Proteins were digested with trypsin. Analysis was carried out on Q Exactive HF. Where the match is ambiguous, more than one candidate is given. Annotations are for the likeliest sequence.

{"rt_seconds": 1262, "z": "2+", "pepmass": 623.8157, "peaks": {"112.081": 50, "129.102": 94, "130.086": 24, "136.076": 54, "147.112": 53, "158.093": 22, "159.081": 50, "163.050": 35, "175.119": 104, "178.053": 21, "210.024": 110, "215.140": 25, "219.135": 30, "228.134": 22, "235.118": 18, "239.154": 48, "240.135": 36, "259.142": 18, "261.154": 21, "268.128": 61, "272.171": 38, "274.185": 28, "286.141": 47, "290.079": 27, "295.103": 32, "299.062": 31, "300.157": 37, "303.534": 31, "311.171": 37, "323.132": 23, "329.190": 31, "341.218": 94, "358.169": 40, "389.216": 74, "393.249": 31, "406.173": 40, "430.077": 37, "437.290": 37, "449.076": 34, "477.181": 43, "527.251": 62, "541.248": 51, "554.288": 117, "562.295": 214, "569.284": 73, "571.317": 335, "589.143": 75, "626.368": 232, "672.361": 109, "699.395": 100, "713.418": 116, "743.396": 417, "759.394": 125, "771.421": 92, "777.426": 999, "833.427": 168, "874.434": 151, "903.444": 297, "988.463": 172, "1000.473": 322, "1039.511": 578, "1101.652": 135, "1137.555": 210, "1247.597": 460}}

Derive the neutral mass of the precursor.
1245.617 Da [(m/z − 1.00728) × 2].

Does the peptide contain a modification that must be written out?
Yes, carbamidomethylation on C4.

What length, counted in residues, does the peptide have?
It has 11 residues.

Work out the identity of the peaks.
175.12 y1
274.19 y2
571.32 y5
672.36 y6
743.40 y7
903.44 y8
1000.47 y9
158.09 y1-17
554.29 y5-17

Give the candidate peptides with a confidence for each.
VFPC(cam)ATPAEVR, 0.99

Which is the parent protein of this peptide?
sulfate adenylyltransferase (CHLRE_02g107450v5, A8I3V3), residues 206 to 216.

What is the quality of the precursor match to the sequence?
m/z calculated: 623.8161. Resulting error: -0.6 ppm.

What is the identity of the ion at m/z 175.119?
The signal at m/z 175.119 corresponds to y1, namely the last residue (R), charge 1+.

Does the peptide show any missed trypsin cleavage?
No site was missed.